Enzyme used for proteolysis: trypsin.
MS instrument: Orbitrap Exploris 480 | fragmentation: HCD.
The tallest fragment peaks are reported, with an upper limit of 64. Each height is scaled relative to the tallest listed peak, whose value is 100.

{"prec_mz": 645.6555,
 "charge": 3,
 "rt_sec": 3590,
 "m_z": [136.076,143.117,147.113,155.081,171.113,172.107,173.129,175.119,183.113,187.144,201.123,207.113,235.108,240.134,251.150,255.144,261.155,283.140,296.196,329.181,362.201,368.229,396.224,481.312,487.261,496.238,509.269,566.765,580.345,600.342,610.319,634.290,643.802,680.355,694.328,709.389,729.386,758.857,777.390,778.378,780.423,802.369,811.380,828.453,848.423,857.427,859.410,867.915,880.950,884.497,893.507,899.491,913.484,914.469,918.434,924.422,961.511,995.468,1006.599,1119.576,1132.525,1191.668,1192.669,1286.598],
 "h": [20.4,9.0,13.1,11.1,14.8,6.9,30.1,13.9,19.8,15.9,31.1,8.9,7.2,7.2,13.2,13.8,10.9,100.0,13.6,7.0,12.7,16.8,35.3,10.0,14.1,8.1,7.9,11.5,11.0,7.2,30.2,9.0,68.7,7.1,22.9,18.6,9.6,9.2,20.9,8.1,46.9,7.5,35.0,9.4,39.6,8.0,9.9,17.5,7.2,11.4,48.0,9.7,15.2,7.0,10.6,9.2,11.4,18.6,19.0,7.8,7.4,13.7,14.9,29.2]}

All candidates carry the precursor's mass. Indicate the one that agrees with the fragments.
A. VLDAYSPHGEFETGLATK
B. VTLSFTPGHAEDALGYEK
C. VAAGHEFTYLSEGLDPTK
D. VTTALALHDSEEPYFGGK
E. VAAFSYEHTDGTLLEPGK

B, which is VTLSFTPGHAEDALGYEK. Matched b and y ions per candidate: 2 for A, 14 for B, 4 for C, 5 for D and 3 for E.

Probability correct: 0.99
Peaks accounted for: {"immonium Y": 136.076, "y1": 147.113, "a2": 173.129, "b2-H2O": 183.113, "b2": 201.123, "b3-H2O": 296.196, "y4": 496.238, "y10++": 566.765, "y12++": 643.802, "y6": 680.355, "y13++": 694.328, "y14-H2O++": 758.857, "y15-H2O++": 802.369, "y15++": 811.380, "y16-NH3++": 859.410, "y16++": 867.915, "y17++": 918.434, "y8": 924.422, "y9": 995.468, "y10": 1132.525, "y12": 1286.598}